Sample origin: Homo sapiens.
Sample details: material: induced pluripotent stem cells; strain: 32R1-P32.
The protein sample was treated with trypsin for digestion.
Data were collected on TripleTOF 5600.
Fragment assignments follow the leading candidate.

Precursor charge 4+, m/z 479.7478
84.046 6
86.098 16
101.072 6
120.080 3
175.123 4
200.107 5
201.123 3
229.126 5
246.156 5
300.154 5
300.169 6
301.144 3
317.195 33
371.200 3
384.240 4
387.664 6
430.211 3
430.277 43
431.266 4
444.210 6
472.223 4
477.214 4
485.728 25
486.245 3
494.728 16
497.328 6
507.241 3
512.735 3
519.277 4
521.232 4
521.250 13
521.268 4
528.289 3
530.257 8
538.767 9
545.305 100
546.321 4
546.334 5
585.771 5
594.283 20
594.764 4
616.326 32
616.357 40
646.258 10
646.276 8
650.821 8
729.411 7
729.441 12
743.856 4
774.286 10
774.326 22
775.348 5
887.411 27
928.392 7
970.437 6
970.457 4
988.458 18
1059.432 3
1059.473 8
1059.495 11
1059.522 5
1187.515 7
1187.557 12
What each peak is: y_1 = 175.123; y_2 = 246.156; y_3 = 317.195; y_4 = 430.277; y_5 = 545.305; y_6 = 616.357; y_7 = 729.441; b_5 = 646.258; b_6 = 774.326; b_6++ = 387.664; b_7 = 887.411; b_7++ = 444.210; b_8 = 988.458; b_8++ = 494.728; b_9 = 1059.495; b_9++ = 530.257; b_10 = 1187.557; b_10++ = 594.283; b_11++ = 650.821; b_13++ = 743.856; y_2-NH3 = 229.126; y_3-NH3 = 300.169; y_5-NH3 = 528.289; b_8-H2O = 970.437; b_8-H2O++ = 485.728; b_9-H2O++ = 521.250; b_10-NH3++ = 585.771; immonium Q-NH3 = 84.046; immonium L/I = 86.098; immonium Q = 101.072
Assignment: C(+57.02)DRVDQLTAQLADLAAR, almost certain
Modifications: carbamidomethylation on C1
Formula: C78H134N26O28S
Monoisotopic mass: 1914.9582 Da
Error: +2.1 ppm
Intensity explained: 73%
Bond coverage: 12 of 16
From protein: Vinculin (VCL, P18206)
Protein positions: 545-561
Stretches of unproven order: C1-D5